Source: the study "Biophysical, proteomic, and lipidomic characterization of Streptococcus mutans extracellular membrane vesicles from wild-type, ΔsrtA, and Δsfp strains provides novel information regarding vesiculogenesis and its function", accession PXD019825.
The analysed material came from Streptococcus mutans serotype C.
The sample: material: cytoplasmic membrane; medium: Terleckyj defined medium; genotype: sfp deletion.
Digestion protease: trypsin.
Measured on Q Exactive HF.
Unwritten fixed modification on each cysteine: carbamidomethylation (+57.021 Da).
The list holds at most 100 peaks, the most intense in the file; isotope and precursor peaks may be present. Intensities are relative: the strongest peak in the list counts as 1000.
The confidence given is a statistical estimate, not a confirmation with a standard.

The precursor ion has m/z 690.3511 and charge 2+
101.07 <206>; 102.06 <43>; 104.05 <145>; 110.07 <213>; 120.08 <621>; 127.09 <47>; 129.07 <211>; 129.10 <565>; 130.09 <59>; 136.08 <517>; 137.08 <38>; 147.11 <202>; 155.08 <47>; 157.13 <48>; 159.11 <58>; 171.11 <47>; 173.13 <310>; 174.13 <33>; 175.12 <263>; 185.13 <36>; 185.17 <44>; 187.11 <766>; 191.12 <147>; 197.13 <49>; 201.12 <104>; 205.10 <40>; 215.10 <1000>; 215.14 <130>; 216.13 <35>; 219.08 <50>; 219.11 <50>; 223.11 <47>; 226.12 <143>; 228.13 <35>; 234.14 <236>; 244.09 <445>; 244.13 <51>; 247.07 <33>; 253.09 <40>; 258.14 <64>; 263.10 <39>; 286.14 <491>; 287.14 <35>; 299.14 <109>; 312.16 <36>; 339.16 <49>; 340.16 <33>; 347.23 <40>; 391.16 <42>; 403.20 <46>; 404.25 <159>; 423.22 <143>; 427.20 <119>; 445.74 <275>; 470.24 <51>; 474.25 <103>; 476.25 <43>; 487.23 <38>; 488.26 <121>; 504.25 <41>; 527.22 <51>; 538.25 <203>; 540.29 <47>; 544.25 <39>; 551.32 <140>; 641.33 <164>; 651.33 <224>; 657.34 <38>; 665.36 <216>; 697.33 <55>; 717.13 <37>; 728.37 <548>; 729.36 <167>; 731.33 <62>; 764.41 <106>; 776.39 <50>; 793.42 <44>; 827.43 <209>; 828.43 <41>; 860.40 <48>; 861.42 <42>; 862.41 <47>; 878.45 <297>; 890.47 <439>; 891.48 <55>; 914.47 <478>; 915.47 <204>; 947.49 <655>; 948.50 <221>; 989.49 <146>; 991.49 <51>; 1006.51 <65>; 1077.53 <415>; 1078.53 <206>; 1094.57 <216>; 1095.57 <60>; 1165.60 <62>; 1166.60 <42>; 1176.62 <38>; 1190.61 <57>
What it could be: {"DVAFGPQNFGISK": "99%"}
Modifications: none | Elemental formula: C63H94N16O19 | Precursor error: -0.3 ppm | Bonds covered: 11 of 12 | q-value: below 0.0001 | From protein: Energy-coupling factor transporter ATP-binding protein EcfA2 (ecfA2, Q8DRS0) | Taxon: Streptococcus mutans | Neutral mass: 1378.688 Da | Stretches of unproven order: D1-V2
Annotated peaks:
Imm-Q: 101.07
Imm-F: 120.08
int. GP-CO: 127.09
y1-H2O: 129.10
y1-NH3: 130.09
y1: 147.11
int. GP: 155.08
int. VA: 171.11
int. IS-CO: 173.13
int. IS-CO 13C: 174.13
a2: 187.11
int. AF-CO: 191.12
int. IS: 201.12
int. FG: 205.10
b2: 215.10
y2-H2O: 216.13
int. AF: 219.11
int. PQ: 226.12
y2: 234.14
a3: 258.14
b3: 286.14
int. PQN: 340.16
y3: 347.23
y4: 404.25
y8^2: 445.74
y9^2: 474.25
int. PQNFG: 544.25
y5: 551.32
int. PQNFGI: 657.34
y6: 665.36
b7-H2O: 697.33
y7-NH3: 776.39
y7: 793.42
y8: 890.47
y8 13C: 891.48
y9: 947.49
y9 13C: 948.50
y10-NH3: 1077.53
y10-NH3 13C: 1078.53
y10: 1094.57
y11: 1165.60
y11 13C: 1166.60